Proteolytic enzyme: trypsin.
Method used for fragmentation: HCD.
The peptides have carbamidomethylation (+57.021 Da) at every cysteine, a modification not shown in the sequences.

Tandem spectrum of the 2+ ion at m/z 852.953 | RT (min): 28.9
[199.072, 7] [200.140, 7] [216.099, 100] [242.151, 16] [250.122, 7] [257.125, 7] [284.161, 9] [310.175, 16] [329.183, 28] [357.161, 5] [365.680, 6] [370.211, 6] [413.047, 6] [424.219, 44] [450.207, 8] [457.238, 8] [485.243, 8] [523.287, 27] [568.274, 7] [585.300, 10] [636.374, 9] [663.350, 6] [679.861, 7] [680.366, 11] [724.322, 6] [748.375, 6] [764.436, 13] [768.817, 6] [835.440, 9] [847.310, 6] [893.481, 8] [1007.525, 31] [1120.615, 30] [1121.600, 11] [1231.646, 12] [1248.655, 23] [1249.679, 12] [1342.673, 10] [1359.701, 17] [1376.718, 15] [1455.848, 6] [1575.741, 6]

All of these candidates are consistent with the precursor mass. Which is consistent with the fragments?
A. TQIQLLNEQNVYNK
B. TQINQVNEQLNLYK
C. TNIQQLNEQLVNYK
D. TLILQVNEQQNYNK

Option C: TNIQQLNEQLVNYK.

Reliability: 99%
Marked peaks:
mz,ion
216.099,b2
424.219,y3
1007.525,y8
1120.615,y9
329.183,b3
523.287,y4
1248.655,y10
1359.701,y11-NH3
310.175,y2
242.151,internal IQ
1376.718,y11
764.436,y6
1231.646,y10-NH3
680.366,b6-H2O
585.300,b5
636.374,y5
893.481,y7
457.238,b4
679.861,y11-H2O 2+
568.274,b5-NH3
257.125,internal QQ
199.072,b2-NH3
370.211,internal IQQ